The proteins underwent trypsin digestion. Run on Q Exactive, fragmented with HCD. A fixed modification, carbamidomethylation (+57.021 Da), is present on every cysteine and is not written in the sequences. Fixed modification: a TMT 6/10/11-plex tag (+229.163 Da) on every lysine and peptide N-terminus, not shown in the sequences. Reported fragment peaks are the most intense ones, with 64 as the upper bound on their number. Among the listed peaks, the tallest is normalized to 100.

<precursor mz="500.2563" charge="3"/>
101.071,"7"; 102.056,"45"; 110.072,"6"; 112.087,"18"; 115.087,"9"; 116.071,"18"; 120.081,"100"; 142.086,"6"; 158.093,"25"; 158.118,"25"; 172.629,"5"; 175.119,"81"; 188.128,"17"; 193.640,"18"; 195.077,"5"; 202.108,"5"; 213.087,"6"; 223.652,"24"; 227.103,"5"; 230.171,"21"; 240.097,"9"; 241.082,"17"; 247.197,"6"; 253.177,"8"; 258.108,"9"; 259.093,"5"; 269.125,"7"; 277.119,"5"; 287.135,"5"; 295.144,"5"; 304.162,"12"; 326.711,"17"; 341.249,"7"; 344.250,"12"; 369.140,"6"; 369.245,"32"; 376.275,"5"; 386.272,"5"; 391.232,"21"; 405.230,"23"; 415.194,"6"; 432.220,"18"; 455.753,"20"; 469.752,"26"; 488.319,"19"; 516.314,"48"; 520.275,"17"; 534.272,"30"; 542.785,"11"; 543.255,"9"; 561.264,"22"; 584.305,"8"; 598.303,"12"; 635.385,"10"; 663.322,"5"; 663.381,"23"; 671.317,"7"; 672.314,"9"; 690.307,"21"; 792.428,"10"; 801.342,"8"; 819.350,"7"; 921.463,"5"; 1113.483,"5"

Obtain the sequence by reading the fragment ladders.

Precursor (3+) at m/z 500.2563: neutral mass 1497.747 Da.

y fragments, read from the C-terminus, starting with one water and one proton (19.018):
y1 175.119: +156.101 = R
y2 304.162: +129.043 = E
y3 432.220: +128.058 = Q
y4 561.264: +129.044 = E
y5 690.307: +129.043 = E
y6 819.350: +129.043 = E
y8 1113.483: +294.133 = a mass that would fit F + F
From the final y ion to the full peptide (MH+): 385.27 = R with the terminal +229.16

From these steps alone: R[294.133]EEEQER.

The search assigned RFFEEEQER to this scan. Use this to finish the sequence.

- FF: calculated 294.137, observed 294.133
Calculated mass 1497.741 Da; observed 1497.747 Da.

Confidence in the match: very high, 99%
Peak annotations: 175.12 is y1; 304.16 is y2; 432.22 is y3; 561.26 is y4; 690.31 is y5; 819.35 is y6; 1113.48 is y8; 386.27 is b1; 193.64 is b1++; 405.23 is b4++; 469.75 is b5++; 534.27 is b6++; 598.30 is b7++; 158.09 is y1-NH3; 287.14 is y2-NH3; 415.19 is y3-NH3; 543.26 is y4-H2O; 801.34 is y6-H2O; 516.31 is b2-NH3; 663.38 is b3-NH3; 792.43 is b4-NH3; 921.46 is b5-NH3; 240.10 is internal EQ-H2O; 241.08 is internal EE-H2O; 258.11 is internal EQ; 259.09 is internal EE; 277.12 is internal FE; 295.14 is internal FF; 101.07 is Q immonium; 102.06 is E immonium; 112.09 is R-NH3 immonium; 120.08 is F immonium; 230.17 is cleaved tag